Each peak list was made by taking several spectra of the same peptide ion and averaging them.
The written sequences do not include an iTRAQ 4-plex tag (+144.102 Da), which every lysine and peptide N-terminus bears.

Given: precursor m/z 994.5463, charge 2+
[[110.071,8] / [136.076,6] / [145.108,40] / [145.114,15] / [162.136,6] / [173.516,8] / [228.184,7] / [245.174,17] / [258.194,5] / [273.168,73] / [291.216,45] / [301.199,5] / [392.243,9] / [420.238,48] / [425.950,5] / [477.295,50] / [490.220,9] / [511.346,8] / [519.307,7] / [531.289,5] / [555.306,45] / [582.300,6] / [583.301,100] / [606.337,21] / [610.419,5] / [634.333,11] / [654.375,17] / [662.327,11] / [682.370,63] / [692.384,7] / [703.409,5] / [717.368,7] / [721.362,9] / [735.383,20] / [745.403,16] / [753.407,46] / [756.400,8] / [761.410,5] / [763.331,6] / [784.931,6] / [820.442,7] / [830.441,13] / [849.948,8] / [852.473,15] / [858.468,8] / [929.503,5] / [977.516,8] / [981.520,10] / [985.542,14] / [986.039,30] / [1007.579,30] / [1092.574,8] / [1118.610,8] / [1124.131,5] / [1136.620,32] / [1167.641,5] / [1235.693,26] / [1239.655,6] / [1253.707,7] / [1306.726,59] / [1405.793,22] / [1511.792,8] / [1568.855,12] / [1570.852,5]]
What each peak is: {"583.301": "b3", "273.168": "b1", "682.370": "b4", "1306.726": "y8", "477.295": "y2", "420.238": "b2", "753.407": "b5", "291.216": "y1", "555.306": "a3", "145.108": "cleaved tag", "1136.620": "y6", "986.039": "precursor-NH3 2+", "1007.579": "y5", "1235.693": "y7", "1405.793": "y9", "606.337": "y3", "735.383": "y4", "245.174": "a1", "654.375": "a4", "852.473": "b6", "985.542": "precursor-H2O 2+", "1568.855": "y10", "981.520": "b7", "392.243": "a2", "858.468": "y11 2+", "756.400": "b10 2+", "1118.610": "y6-H2O", "1511.792": "b10", "849.948": "y11-NH3 2+", "717.368": "y4-H2O", "1253.707": "b8", "784.931": "y10 2+", "136.076": "immonium Y", "703.409": "y9 2+", "531.289": "EKE internal"}
Best match: QFYVAVEKEEWK
Reliability: firm
PTMs: only the fixed ones
Formula: C86[13C]9H142N19[15N]3O24
Cleavages seen: 11 of 11
Residues the ladder does not order: none

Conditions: Sample organism: Plasmodium falciparum. Dissociation method: HCD.